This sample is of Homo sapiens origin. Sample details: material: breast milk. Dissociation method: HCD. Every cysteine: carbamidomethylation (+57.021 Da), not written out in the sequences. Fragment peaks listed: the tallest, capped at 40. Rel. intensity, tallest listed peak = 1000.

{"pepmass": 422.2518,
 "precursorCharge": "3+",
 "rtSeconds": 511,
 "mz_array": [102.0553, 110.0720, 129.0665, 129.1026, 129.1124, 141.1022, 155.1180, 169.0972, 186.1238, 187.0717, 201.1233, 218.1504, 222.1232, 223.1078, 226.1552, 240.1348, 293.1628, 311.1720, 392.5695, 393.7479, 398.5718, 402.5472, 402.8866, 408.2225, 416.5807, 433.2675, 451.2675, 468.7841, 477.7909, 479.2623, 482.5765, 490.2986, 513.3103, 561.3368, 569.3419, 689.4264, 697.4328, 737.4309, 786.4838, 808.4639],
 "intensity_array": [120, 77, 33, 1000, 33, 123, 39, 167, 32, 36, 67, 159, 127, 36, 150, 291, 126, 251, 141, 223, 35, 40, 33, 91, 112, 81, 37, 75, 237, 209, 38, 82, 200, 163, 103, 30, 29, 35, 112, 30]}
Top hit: (pyro)-QKAPAPKASGKKA
Match confidence: almost certain, 99%
PTMs: cyclisation to pyroglutamate on the N-terminus
Chemical formula: C56H97N17O16
Explained intensity: 64%
Cleavages seen: 8 of 12
From protein: Large ribosomal subunit protein eL14 (RPL14, P50914)
Residues the ladder does not order: Q1-K2, S9-K11, K12-A13
Fragment matches: internal-AP-CO 141.1022, internal-AP 169.0972, internal-GK 186.1238, y2-NH3 201.1233, y2 218.1504, b2-H2O 222.1232, b2-NH3 223.1078, internal-PK 226.1552, b2 240.1348, b3-H2O 293.1628, b3 311.1720, y8++ 393.7479, b4 408.2225, prec-NH3+++ 416.5807, a5 451.2675, y10-H2O++ 468.7841, y10++ 477.7909, b5 479.2623, y5 490.2986, y11++ 513.3103, y6 561.3368, internal-PKASGK 569.3419, y7 689.4264, y8 786.4838